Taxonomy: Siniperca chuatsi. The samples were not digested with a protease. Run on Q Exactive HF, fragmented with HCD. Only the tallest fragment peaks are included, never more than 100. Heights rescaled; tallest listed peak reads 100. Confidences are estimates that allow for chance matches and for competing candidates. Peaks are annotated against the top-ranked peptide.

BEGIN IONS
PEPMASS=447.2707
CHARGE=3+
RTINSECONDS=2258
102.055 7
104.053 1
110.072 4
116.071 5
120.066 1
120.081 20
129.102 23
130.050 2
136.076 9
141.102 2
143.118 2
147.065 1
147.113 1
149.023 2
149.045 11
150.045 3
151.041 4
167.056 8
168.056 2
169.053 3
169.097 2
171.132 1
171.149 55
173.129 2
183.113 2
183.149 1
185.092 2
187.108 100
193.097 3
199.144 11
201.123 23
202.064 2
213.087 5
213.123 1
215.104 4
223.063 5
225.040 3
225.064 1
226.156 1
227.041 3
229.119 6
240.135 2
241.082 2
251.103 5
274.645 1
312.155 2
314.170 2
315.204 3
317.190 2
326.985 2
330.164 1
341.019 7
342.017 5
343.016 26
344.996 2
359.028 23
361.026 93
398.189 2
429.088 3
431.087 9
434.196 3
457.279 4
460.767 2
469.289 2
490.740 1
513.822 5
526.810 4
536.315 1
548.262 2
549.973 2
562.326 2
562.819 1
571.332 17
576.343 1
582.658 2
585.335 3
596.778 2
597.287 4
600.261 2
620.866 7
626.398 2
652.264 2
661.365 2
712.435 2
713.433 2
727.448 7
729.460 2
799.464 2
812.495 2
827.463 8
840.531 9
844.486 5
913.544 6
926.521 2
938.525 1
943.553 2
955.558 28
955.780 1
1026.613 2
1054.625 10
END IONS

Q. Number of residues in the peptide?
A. Peptide length = 12 residues.

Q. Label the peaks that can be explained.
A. y(2) +PA = 187.108 | y(3) +K = 315.204 | y(6) +RLE = 713.433 | y(7) +V = 812.495 | y(8) +T = 913.544 | y(8)++ = 457.279 | y(9) +L = 1026.613 | y(9)++ = 513.822 | y(10)++ +D = 571.332 | y(11)++ +V = 620.866 | b(2) +VV = 199.144 | b(3) +D = 314.170 | y(2)-H2O = 169.097 | y(10)-H2O++ = 562.326 | y(10)-NH3++ = 562.819 | a(2) = 171.149 | int(DLT-H2O) = 312.155 | int(DLT) = 330.164 | Imm-E = 102.055

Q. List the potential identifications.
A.
* VVDLTVRLEKPA - 99%

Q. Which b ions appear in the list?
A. b2 and b3.

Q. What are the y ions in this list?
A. y2, y3, y6, y7, y8, y9, y10 and y11.

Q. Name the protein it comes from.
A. Glyceraldehyde-3-phosphate dehydrogenase (D7RF67), residues 242 to 253 (not unique: other genes encoding it, 1).

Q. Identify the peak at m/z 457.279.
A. The peak at m/z 457.279 belongs to y(8)++, i.e. the last 8 residues (TVRLEKPA), charge 2+.